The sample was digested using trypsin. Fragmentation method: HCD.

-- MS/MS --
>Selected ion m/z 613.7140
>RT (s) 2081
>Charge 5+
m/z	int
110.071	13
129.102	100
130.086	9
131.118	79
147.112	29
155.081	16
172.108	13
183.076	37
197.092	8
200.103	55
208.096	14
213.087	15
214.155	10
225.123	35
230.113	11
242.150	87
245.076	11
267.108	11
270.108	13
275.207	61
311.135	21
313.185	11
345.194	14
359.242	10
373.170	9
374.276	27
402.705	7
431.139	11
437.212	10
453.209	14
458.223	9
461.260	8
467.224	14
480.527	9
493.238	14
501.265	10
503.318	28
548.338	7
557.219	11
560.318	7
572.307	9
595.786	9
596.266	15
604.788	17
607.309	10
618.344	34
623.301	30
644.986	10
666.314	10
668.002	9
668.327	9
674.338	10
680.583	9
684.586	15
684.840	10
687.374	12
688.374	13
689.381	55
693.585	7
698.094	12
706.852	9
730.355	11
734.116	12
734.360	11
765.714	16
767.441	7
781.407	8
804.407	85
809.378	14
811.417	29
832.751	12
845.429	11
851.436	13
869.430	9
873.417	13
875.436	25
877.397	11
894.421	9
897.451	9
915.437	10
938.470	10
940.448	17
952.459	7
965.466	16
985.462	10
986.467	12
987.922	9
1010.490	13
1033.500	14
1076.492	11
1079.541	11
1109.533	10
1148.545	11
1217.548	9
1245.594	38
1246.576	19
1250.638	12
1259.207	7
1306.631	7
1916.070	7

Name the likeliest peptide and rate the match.
LQAQETVHEVALKDKEPDTQDADEVKK
Probability: 99%
Close rivals: -

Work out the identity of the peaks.
- immonium H, 110.071
- y1-H2O, 129.102
- y1-NH3, 130.086
- y1, 147.112
- a2, 214.155
- b2-NH3, 225.123
- b2, 242.150
- y2, 275.207
- b3, 313.185
- y6^2+, 345.194
- internal DKE, 373.170
- y3, 374.276
- y7^2+, 402.705
- internal DADE, 431.139
- internal HEVA, 437.212
- y8-NH3^2+, 458.223
- internal ETVH, 467.224
- internal KDKE, 501.265
- y4, 503.318
- internal PDTQD, 557.219
- y5, 618.344
- y11^2+, 623.301
- y6, 689.381
- y20^3+, 765.714
- y7, 804.407
- y14^2+, 809.378
- y15^2+, 873.417
- y23^3+, 875.436
- y8-NH3, 915.437
- y9, 1033.500
- y19^2+, 1079.541
- y10, 1148.545
- y11, 1245.594

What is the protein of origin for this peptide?
Kinesin heavy chain isoform 5A (KIF5A, Q12840), residues 671 to 697.

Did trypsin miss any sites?
Uncut after K13, K15 and K26; total 3.

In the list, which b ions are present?
b2 and b3.